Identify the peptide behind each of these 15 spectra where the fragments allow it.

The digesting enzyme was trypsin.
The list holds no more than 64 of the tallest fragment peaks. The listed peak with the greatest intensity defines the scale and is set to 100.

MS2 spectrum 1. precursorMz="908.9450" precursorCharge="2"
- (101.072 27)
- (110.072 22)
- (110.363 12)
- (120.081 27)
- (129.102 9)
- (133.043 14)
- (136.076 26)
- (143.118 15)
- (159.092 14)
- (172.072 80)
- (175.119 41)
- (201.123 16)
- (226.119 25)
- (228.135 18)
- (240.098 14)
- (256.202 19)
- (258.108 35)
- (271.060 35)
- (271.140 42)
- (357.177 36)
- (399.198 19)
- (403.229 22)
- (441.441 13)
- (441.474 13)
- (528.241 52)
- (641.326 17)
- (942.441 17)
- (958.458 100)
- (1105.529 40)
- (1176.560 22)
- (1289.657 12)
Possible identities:
1) (carb)-QVQELAFPGSAQDVER (90%)
Formula: C77H121N23O28
Theoretical neutral mass: 1815.8751 Da
Matched intensity: 71%
Cleavages seen: 9 of 15
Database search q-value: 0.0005
Observed mass: 1815.875 Da
Order not fixed by the main ion series: P8-D13, V14-E15
Fragment assignments: y1 175.119, y3 403.229, y9 958.458, y10 1105.529, y11 1176.560, y12 1289.657, b1 172.072, b2 271.140, b3 399.198, b4 528.241, b5 641.326, int. VQ 228.135, int. QE-H2O 240.098, int. QE 258.108, int. VQE 357.177, imm. Q 101.072, imm. F 120.081

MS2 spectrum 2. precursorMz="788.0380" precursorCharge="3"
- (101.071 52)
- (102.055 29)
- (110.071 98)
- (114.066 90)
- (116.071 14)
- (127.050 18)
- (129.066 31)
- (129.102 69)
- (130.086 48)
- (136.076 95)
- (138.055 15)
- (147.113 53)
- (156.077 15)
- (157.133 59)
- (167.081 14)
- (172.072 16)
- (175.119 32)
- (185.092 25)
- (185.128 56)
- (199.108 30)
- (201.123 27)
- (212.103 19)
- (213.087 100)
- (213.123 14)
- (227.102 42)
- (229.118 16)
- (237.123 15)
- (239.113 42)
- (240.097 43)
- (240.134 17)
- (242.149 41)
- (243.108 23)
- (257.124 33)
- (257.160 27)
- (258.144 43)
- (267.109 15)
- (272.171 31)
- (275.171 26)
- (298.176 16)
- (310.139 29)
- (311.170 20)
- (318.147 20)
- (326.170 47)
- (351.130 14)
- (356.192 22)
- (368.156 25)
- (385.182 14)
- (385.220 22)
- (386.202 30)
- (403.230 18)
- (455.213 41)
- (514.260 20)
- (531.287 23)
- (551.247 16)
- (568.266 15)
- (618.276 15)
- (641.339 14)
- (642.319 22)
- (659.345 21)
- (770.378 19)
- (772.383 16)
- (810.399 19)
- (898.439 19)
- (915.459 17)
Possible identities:
1) LAGNPDIEYPETM(ox)QQQQQQK (99%)
Formula: C99H156N28O37S
Theoretical neutral mass: 2361.0907 Da
Matched intensity: 51%
Cleavages seen: 11 of 19
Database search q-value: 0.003
Observed mass: 2361.092 Da
Order not fixed by the main ion series: L1-A2, P5-D6, I7-E8, Y9-M13
Fragment assignments: y1 147.113, y2 275.171, y3 403.230, y4 531.287, y5 659.345, y7 915.459, b2 185.128, b3 242.149, b4 356.192, b6 568.266, b8 810.399, y1-H2O 129.102, y1-NH3 130.086, y2-H2O 257.160, y2-NH3 258.144, y3-H2O 385.220, y3-NH3 386.202, y4-NH3 514.260, y5-NH3 642.319, y6-NH3 770.378, y7-NH3 898.439, b6-NH3 551.247, a2 157.133, int. AGN 243.108, int. PDI 326.170, int. QQQ 385.182, int. PDIE 455.213, int. PDIEY 618.276, imm. Q 101.071, imm. E 102.055, imm. Y 136.076

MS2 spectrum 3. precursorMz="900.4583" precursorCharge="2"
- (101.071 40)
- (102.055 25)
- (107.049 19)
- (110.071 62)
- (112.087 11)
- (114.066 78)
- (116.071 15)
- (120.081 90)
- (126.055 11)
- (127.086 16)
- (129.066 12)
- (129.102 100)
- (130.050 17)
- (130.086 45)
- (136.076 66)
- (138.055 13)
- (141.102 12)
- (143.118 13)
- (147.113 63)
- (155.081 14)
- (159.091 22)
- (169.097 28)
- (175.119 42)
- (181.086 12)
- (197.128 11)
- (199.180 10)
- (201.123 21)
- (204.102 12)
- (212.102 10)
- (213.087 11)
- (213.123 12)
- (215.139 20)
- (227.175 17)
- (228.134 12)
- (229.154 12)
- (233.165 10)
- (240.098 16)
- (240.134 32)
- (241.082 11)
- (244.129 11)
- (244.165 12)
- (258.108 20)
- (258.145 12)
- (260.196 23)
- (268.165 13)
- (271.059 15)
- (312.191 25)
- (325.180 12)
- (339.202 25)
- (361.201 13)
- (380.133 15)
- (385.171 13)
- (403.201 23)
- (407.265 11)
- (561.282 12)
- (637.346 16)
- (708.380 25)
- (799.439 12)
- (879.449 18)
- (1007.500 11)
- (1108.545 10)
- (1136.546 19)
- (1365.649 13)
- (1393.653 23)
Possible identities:
1) (cam)-RFYLAGNQEQEFLK (55%)
2) something else (45%)
Observed mass: 1798.902 Da
Fragment assignments: y1 147.113, y2 260.196, y3 407.265, b2 361.201, b4 637.346, b5 708.380, b7 879.449, b8 1007.500, b9 1136.546, b11 1393.653, y1-H2O 129.102, y1-NH3 130.086, a9 1108.545, a11 1365.649, imm. Q 101.071, imm. E 102.055, imm. R-NH3 112.087, imm. F 120.081, imm. Y 136.076

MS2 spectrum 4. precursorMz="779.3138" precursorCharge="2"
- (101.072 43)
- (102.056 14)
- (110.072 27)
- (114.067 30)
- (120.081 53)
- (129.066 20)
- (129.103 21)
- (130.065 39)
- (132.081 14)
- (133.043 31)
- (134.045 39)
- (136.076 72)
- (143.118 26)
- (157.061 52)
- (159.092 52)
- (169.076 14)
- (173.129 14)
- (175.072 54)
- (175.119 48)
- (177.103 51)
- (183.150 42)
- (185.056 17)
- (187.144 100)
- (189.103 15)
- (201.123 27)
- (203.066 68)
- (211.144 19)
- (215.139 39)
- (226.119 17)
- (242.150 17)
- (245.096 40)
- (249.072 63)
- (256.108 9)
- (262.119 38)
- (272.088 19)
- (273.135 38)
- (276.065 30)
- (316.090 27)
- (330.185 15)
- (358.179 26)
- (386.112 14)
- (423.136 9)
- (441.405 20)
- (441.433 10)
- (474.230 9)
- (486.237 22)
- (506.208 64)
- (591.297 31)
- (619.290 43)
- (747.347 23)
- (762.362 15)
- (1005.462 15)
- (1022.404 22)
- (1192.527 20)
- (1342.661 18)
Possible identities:
1) (cam)-FGPM(ox)IQC(cam)DLSSDD (75%)
2) something else (25%)
Observed mass: 1556.613 Da
Fragment assignments: y1 134.045, y2 249.072, y4 423.136, b2 262.119, b4 506.208, b5 619.290, b6 747.347, b8 1022.404, a1 177.103, a5 591.297, int. PM(ox)I 358.179, int. PM(ox)IQ 486.237, imm. Q 101.072, imm. F 120.081, imm. C(cam) 133.043

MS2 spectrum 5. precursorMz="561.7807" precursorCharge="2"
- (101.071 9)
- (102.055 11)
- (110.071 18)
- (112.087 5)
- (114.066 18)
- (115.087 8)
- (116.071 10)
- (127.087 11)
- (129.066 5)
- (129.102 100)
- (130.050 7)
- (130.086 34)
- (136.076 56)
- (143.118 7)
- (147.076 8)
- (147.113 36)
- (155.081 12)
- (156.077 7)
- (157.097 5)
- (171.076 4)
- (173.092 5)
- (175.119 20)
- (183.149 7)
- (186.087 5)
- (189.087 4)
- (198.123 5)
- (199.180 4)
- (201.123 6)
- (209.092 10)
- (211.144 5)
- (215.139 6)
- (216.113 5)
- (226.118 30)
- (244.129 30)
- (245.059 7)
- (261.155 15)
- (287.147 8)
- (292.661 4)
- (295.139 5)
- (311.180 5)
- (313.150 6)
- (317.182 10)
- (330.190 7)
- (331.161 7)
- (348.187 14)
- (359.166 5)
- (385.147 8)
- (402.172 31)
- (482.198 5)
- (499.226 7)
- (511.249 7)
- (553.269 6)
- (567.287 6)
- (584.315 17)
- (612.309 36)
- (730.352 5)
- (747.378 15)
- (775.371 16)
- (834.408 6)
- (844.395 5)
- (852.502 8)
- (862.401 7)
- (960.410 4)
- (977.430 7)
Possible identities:
1) (carb)-SRDPIYSNK (85%)
2) something else (15%)
Formula: C47H75N15O17
Theoretical neutral mass: 1121.5465 Da
Matched intensity: 60%
Cleavages seen: 7 of 8
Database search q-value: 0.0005
Observed mass: 1121.547 Da
Order not fixed by the main ion series: S1-R2
Fragment assignments: y1 147.113, y2 261.155, y3 348.187, y4 511.249, b2 287.147, b3 402.172, b4 499.226, b5 612.309, b6 775.371, b7 862.401, y1-H2O 129.102, y1-NH3 130.086, y2-NH3 244.129, y3-NH3 331.161, b3-NH3 385.147, b4-NH3 482.198, b7-H2O 844.395, a5 584.315, a6 747.378, a7 834.408, p-NH3++ 553.269, int. PI-CO 183.149, int. PI 211.144, imm. R-NH3 112.087, imm. Y 136.076

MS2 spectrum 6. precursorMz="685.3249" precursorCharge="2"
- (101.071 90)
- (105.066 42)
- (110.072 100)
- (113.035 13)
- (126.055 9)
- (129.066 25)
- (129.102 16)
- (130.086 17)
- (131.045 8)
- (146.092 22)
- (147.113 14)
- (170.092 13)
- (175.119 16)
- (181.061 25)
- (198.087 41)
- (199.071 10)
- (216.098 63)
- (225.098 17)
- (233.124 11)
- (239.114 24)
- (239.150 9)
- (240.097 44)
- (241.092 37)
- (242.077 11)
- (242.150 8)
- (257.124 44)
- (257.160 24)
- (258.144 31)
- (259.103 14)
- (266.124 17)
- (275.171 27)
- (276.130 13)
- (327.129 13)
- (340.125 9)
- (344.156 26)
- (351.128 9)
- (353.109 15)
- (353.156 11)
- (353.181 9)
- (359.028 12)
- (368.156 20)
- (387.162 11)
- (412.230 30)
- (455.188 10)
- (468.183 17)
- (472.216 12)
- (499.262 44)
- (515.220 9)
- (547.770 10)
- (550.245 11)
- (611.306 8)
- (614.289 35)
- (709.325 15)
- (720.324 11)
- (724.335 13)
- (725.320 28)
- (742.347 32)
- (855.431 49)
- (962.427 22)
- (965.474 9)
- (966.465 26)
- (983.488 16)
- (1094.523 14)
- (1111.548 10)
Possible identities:
1) (carb)-SQQQLQDSHQK (90%)
Formula: C54H88N20O22
Theoretical neutral mass: 1368.6382 Da
Matched intensity: 60%
Cleavages seen: 10 of 10
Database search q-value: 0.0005
Observed mass: 1368.635 Da
Order not fixed by the main ion series: none
Fragment assignments: y1 147.113, y2 275.171, y3 412.230, y4 499.262, y5 614.289, y6 742.347, y7 855.431, y8 983.488, y9 1111.548, b1 131.045, b2 259.103, b3 387.162, b4 515.220, y1-H2O 129.102, y1-NH3 130.086, y2-H2O 257.160, y2-NH3 258.144, y6-H2O 724.335, y6-NH3 725.320, y8-H2O 965.474, y8-NH3 966.465, y9-NH3 1094.523, y9-NH3++ 547.770, y10-H2O++ 611.306, b2-H2O 241.092, b2-NH3 242.077, int. SH 225.098, int. QL 242.150, int. QQ 257.124, int. HQ 266.124, int. DSH 340.125, int. SHQ 353.156, int. QDSH 468.183, imm. Q 101.071, imm. H 110.072

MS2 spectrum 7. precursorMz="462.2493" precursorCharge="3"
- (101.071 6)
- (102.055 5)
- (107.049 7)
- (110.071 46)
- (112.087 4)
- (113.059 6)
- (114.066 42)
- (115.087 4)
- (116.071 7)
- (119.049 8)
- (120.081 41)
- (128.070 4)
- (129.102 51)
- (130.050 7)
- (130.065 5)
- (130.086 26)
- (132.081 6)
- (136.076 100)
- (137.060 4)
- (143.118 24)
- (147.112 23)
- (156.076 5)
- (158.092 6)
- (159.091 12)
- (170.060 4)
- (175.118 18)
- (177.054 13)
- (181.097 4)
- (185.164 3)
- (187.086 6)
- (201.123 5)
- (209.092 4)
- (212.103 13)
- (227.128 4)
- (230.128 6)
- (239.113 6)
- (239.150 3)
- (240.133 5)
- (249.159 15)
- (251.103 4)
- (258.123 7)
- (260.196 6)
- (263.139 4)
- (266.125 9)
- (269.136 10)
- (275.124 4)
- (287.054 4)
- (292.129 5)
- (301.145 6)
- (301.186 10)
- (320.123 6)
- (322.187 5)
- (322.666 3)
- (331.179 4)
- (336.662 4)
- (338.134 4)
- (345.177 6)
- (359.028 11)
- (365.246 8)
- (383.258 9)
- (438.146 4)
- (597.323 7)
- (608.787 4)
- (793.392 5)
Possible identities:
1) KTHHNAVSSYIK (50%)
2) something else (50%)
Observed mass: 1383.726 Da
Fragment assignments: y1 147.112, y2 260.196, y5 597.323, b6++ 345.177, y1-H2O 129.102, y1-NH3 130.086, b5-NH3++ 301.145, b6-NH3++ 336.662, int. SSY-H2O 320.123, int. SSY 338.134, imm. H 110.071, imm. Y 136.076

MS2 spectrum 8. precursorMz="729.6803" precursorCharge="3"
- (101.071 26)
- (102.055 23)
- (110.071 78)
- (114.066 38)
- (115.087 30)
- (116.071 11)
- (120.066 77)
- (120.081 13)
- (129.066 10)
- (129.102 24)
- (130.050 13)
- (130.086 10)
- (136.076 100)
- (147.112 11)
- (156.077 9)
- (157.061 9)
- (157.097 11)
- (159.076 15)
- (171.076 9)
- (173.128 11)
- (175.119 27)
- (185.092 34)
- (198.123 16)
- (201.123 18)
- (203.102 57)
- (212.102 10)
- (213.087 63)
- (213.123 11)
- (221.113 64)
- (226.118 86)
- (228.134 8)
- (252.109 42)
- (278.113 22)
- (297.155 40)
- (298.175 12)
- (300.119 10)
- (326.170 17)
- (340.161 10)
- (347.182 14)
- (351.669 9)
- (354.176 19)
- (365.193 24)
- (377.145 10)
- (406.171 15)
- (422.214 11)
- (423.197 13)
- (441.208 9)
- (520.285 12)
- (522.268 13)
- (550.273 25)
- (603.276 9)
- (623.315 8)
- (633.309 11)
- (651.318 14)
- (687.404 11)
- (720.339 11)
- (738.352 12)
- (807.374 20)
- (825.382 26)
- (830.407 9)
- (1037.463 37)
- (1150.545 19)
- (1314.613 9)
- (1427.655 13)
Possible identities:
1) HNIGQTSSPDIYNPQAGSVTT (99%)
Formula: C92H143N27O35
Theoretical neutral mass: 2186.0240 Da
Matched intensity: 76%
Cleavages seen: 12 of 20
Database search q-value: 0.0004
Observed mass: 2186.019 Da
Order not fixed by the main ion series: H1-N2, P9-D10, Y12-N13, P14-V19
Fragment assignments: y1 120.066, y2 221.113, b2 252.109, b3 365.193, b4 422.214, b5 550.273, b6 651.318, b7 738.352, b8 825.382, b10 1037.463, b11 1150.545, b13 1427.655, y1-H2O 102.055, y2-H2O 203.102, b3-H2O 347.182, b6-H2O 633.309, b7-H2O 720.339, b8-H2O 807.374, int. AG 129.066, int. SP-CO 157.097, int. VT-CO 173.128, int. SP 185.092, int. PQ-CO 198.123, int. VT 201.123, int. NP 212.102, int. PD 213.087, int. PQ 226.118, int. NI 228.134, int. YN 278.113, int. PQA 297.155, int. SPD 300.119, int. PDI 326.170, int. NPQ 340.161, int. PQAG 354.176, int. PQAGS 441.208, int. PDIYN 603.276, imm. Q 101.071, imm. H 110.071, imm. Y 136.076

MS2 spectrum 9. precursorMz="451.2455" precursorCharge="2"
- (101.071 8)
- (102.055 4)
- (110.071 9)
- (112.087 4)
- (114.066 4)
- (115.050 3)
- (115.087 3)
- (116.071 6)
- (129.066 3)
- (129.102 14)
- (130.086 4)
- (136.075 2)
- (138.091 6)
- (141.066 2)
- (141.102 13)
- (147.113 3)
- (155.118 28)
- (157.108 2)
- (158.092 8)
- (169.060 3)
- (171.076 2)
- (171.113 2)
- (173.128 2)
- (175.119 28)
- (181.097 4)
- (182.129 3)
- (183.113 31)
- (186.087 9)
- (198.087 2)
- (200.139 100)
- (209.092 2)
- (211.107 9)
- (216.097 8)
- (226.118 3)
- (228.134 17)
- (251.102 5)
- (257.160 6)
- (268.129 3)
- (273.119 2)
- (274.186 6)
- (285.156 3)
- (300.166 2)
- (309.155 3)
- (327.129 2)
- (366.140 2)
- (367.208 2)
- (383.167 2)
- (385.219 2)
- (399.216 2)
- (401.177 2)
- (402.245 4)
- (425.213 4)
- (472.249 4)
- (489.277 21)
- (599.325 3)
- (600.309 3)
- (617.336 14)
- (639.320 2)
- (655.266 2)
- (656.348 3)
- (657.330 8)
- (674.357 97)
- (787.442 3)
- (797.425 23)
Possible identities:
1) NLGQSQVR (99%)
Formula: C36H64N14O13
Theoretical neutral mass: 900.4777 Da
Matched intensity: 65%
Cleavages seen: 7 of 7
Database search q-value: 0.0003
Observed mass: 900.476 Da
Order not fixed by the main ion series: none
Fragment assignments: y1 175.119, y2 274.186, y3 402.245, y4 489.277, y5 617.336, y6 674.357, y7 787.442, b2 228.134, b3 285.156, y1-H2O 157.108, y1-NH3 158.092, y3-NH3 385.219, y4-NH3 472.249, y5-H2O 599.325, y5-NH3 600.309, y5-H2O++ 300.166, y6-H2O 656.348, y6-NH3 657.330, b2-NH3 211.107, b3-NH3 268.129, a2 200.139, a3 257.160, int. LG 171.113, int. GQ 186.087, int. QS-H2O 198.087, int. QS 216.097, int. GQS 273.119, int. GQSQ 401.177, imm. Q 101.071, imm. R-NH3 112.087

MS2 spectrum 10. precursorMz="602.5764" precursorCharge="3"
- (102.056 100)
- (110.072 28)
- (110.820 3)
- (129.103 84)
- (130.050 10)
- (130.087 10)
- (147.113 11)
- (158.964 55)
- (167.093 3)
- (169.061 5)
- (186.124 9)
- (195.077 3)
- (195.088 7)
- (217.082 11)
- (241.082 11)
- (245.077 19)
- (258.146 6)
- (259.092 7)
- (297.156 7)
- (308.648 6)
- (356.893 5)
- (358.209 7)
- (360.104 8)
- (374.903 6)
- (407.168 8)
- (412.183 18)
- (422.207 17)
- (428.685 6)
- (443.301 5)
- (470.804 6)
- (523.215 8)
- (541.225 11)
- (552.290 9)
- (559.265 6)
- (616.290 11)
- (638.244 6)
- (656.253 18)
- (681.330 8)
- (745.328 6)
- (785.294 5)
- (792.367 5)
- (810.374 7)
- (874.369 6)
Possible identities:
1) EGKDEDEEEEGHM(ox)QK (90%)
Formula: C70H108N20O34S
Theoretical neutral mass: 1804.7058 Da
Matched intensity: 79%
Cleavages seen: 6 of 14
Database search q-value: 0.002
Observed mass: 1804.707 Da
Order not fixed by the main ion series: E1-E8, M13-Q14
Fragment assignments: y1 147.113, y3 422.207, y4 559.265, y5 616.290, y5++ 308.648, y6 745.328, y7 874.369, y1-H2O 129.103, y1-NH3 130.087, y2-NH3 258.146, y3-CH4SO 358.209, y5-CH4SO 552.290, y6-CH4SO 681.330, y7-CH4SO 810.374, y7-H2O++ 428.685, b2-H2O 169.061, b3-H2O 297.156, b4-H2O 412.183, b5-H2O 541.225, b6-H2O 656.253, b7-H2O 785.294, a1 102.056, int. GH-CO 167.093, int. GK 186.124, int. GH 195.088, int. DE-CO 217.082, int. EE-H2O 241.082, int. DE 245.077, int. EE 259.092, int. DED 360.104, imm. H 110.072

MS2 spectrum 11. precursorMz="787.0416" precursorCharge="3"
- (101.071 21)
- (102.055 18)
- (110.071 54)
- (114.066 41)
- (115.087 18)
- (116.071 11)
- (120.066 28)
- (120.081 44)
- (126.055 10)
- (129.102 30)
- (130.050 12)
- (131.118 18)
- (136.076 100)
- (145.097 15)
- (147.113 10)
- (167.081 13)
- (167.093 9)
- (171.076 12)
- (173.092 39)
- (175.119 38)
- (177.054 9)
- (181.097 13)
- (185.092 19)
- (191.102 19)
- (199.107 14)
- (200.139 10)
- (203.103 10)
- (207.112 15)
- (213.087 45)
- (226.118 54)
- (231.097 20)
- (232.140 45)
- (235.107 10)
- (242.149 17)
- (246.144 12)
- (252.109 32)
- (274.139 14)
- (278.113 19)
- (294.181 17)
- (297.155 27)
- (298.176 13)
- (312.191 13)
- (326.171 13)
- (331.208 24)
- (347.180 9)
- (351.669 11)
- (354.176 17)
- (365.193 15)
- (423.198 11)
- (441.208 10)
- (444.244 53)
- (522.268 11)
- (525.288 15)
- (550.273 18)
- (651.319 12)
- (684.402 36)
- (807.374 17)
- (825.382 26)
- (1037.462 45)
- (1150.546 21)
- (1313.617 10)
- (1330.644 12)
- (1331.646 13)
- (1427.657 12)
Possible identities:
1) HNIGQTSSPDIYNPQAGSVTTAT (99%)
Formula: C99H155N29O38
Theoretical neutral mass: 2358.1088 Da
Matched intensity: 41%
Cleavages seen: 11 of 22
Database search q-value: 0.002
Observed mass: 2358.103 Da
Order not fixed by the main ion series: H1-N2, G4-Q5, P9-D10, P14-T21
Fragment assignments: y1 120.066, y2 191.102, b2 252.109, b3 365.193, b5 550.273, b6 651.319, b8 825.382, b10 1037.462, b11 1150.546, b12 1313.617, b13 1427.657, y1-H2O 102.055, y2-H2O 173.092, y3-H2O 274.139, b3-H2O 347.180, b8-H2O 807.374, int. PQA 297.155, int. PDI 326.171, int. PQAG 354.176, int. PQAGS 441.208, imm. Q 101.071, imm. H 110.071, imm. Y 136.076

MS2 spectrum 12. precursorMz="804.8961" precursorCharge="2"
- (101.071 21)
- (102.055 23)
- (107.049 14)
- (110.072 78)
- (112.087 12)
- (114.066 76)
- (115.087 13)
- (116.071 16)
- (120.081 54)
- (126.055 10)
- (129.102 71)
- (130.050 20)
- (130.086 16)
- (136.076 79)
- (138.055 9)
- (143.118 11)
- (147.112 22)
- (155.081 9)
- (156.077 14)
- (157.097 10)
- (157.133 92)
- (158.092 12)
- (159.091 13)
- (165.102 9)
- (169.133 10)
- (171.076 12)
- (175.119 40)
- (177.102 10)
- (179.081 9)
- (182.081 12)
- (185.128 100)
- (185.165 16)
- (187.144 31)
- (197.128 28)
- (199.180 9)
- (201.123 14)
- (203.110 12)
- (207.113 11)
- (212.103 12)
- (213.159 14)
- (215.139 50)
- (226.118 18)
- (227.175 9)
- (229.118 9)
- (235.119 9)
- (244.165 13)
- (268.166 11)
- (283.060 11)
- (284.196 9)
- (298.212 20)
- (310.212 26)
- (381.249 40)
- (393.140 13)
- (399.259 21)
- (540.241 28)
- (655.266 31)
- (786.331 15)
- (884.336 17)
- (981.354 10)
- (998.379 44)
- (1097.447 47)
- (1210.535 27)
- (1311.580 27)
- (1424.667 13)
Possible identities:
1) AILTLVNNDDRDSY (99%)
Formula: C68H109N19O26
Theoretical neutral mass: 1607.7791 Da
Matched intensity: 40%
Cleavages seen: 9 of 13
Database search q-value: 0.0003
Observed mass: 1607.778 Da
Order not fixed by the main ion series: A1-I2, N8-D9, R11-S13
Fragment assignments: y1 182.081, y4 540.241, y5 655.266, y7 884.336, y8 998.379, y9 1097.447, y10 1210.535, y11 1311.580, y12 1424.667, b2 185.128, b3 298.212, b4 399.259, y8-NH3 981.354, b4-H2O 381.249, a2 157.133, imm. R-NH3 112.087, imm. Y 136.076

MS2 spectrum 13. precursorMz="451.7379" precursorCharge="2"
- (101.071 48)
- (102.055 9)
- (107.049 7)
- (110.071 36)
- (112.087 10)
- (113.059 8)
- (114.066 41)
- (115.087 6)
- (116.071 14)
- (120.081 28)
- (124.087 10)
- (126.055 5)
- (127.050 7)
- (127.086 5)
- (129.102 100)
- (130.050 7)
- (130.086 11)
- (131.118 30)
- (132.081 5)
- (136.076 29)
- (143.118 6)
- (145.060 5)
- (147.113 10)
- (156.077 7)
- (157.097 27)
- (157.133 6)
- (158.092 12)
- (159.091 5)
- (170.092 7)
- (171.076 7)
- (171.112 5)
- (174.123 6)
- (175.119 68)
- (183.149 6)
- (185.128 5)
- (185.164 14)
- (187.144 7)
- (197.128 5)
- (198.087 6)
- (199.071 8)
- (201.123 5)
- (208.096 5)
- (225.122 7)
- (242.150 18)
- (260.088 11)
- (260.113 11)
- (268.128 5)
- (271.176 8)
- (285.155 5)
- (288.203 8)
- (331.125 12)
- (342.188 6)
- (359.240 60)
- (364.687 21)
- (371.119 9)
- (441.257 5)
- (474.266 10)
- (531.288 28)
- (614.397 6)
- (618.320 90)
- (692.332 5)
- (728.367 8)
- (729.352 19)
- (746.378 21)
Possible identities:
1) (carb)-LQSGDALR (90%)
Formula: C36H63N13O14
Theoretical neutral mass: 901.4617 Da
Matched intensity: 57%
Cleavages seen: 7 of 7
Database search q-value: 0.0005
Observed mass: 901.461 Da
Order not fixed by the main ion series: none
Fragment assignments: y1 175.119, y2 288.203, y3 359.240, y4 474.266, y5 531.288, y6 618.320, y7 746.378, b1 157.097, b2 285.155, y1-NH3 158.092, y2-NH3 271.176, y7-NH3 729.352, y7-H2O++ 364.687, b2-NH3 268.128, a1 129.102, int. SG-H2O 127.050, int. SG 145.060, int. AL-CO 157.133, int. AL 185.128, int. SGD 260.088, int. SGDA 331.125, imm. Q 101.071, imm. R-NH3 112.087

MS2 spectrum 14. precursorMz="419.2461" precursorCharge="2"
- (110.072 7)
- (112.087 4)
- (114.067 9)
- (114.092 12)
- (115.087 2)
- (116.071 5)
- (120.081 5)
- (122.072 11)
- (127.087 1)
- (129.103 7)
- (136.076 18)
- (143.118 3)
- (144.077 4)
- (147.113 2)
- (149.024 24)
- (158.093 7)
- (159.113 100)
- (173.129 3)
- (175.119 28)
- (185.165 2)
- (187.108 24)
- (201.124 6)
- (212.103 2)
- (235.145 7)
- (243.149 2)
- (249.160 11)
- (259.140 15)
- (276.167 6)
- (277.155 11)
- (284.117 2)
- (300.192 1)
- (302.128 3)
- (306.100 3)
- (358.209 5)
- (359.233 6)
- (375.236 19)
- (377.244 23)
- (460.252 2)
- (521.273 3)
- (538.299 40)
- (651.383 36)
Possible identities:
1) SVIYVTR (99%)
Formula: C38H64N10O11
Theoretical neutral mass: 836.4756 Da
Matched intensity: 70%
Cleavages seen: 5 of 6
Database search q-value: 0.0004
Observed mass: 836.478 Da
Order not fixed by the main ion series: S1-V2
Fragment assignments: y1 175.119, y2 276.167, y3 375.236, y4 538.299, y5 651.383, b2 187.108, b3 300.192, y1-NH3 158.093, y2-NH3 259.140, y3-NH3 358.209, y4-NH3 521.273, a2 159.113, int. VT-CO 173.129, int. VT 201.124, int. IY-CO 249.160, int. IY 277.155, imm. R-NH3 112.087, imm. Y 136.076

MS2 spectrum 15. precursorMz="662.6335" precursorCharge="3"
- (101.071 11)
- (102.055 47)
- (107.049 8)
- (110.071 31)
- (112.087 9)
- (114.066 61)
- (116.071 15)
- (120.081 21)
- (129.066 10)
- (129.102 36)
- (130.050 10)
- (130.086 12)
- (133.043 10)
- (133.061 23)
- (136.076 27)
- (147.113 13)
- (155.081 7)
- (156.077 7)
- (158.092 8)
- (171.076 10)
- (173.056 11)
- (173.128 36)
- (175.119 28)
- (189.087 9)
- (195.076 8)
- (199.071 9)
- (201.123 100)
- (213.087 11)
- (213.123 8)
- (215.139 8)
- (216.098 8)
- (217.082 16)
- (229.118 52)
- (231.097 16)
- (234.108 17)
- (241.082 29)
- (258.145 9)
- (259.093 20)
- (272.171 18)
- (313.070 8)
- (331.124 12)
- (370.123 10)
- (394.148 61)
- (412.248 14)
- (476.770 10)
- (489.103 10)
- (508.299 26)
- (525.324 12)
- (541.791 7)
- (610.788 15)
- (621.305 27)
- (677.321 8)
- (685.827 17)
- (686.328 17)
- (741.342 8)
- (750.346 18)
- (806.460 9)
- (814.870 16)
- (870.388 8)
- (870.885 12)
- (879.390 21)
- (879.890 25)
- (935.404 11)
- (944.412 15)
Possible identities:
1) VEEEEEC(cam)EEGQIPRPR (99%)
Formula: C80H128N24O33S
Theoretical neutral mass: 1984.8796 Da
Matched intensity: 45%
Cleavages seen: 10 of 15
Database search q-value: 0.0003
Observed mass: 1984.879 Da
Order not fixed by the main ion series: V1-E2, C7-E8, G10-I12, P13-R14
Fragment assignments: y1 175.119, y2 272.171, y4 525.324, y7++ 412.248, y8++ 476.770, y10++ 621.305, y11++ 685.827, y12++ 750.346, y13++ 814.870, y14++ 879.390, b2 229.118, y1-NH3 158.092, y4-NH3 508.299, y7-NH3 806.460, y12-H2O++ 741.342, y14-H2O++ 870.388, y14-NH3++ 870.885, y15-NH3++ 935.404, a2 201.123, imm. Q 101.071, imm. E 102.055, imm. R-NH3 112.087, imm. C(cam) 133.043, y11++ 13C 686.328, y14++ 13C 879.890